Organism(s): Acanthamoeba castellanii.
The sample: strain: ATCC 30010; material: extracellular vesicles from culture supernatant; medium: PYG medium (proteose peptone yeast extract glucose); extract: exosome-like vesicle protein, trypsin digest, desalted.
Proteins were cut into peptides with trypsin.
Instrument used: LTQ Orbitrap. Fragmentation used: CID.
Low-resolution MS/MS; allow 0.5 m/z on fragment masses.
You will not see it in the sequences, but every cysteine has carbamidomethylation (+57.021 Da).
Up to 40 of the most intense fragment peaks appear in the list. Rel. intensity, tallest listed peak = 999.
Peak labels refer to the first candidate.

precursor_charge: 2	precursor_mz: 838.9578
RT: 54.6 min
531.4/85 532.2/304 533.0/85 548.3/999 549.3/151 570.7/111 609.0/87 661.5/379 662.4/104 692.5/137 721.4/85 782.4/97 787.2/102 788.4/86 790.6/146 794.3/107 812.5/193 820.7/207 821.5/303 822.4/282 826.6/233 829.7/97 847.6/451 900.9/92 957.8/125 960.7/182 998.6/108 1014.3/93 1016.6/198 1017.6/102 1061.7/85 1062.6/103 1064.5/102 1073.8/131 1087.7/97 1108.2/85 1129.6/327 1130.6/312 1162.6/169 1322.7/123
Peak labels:
548.3	y4
661.5	y5
790.6	y6
847.6	y7
960.7	y8
1061.7	y9
1162.6	y10
1322.7	y11
782.4	y14^2+
1016.6	b10
1129.6	b11
812.5	b8-18
998.6	b10-18
531.4	y4-17 or y9^2+
549.3	y4 13C
662.4	y5 13C
1017.6	b10 13C
Matches:
#1 LAAVCTTLGELPYIR, secure
Mods: only the fixed ones | Formula: C75H125N19O22S | Intensity explained: 54% | Backbone bonds with an ion: 9 of 14 | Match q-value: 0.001 | Source protein: Sec1 family protein (ACA1_328640, L8GQ86) | Precursor neutral mass: 1675.901 Da | Order not shown by the fragments: A2-V4, P12-R15